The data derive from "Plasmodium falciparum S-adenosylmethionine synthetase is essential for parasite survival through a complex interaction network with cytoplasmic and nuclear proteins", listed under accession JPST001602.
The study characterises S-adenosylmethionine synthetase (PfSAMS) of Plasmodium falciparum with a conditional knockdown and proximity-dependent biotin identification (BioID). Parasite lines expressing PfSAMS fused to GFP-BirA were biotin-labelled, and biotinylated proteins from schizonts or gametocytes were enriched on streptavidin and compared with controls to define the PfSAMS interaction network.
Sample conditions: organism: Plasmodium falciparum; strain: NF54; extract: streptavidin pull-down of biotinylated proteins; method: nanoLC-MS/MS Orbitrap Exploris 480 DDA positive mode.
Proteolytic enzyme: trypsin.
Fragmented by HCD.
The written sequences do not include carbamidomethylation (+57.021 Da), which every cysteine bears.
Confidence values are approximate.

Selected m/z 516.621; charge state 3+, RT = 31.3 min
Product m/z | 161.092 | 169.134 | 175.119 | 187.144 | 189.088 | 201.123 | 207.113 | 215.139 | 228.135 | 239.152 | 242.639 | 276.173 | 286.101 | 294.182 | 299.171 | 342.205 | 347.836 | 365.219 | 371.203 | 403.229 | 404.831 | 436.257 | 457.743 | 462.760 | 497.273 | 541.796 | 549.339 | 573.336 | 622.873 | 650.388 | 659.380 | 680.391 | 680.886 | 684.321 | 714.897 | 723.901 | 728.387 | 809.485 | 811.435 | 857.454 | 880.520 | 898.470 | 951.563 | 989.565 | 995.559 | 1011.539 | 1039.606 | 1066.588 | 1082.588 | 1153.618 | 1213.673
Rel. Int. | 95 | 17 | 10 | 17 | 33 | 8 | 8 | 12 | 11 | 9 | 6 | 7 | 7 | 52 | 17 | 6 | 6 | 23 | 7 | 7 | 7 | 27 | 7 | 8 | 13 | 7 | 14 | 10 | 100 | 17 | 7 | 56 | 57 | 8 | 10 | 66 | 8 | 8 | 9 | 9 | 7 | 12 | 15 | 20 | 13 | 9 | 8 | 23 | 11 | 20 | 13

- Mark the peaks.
  622.873 = y11++; 161.092 = a2; 723.901 = y13++; 680.886 = y12++ isotope; 680.391 = y12++; 294.182 = y2; 189.088 = b2; 436.257 = y4; 365.219 = y3; 989.565 = y9; 650.388 = y6; 187.144 = int(LT-CO); 549.339 = y5; 215.139 = int(LT); 898.470 = b8; 714.897 = y13-H2O++; 573.336 = y10++; 286.101 = b3-H2O; 276.173 = y2-H2O; 371.203 = int(DVR)

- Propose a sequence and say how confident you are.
  TSDVRPELTLAAFK (near certain)

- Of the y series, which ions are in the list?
  y2, y3, y4, y5, y6, y9, y10, y11, y12 and y13.

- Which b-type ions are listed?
  b2 and b8.

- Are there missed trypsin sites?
  No missed sites.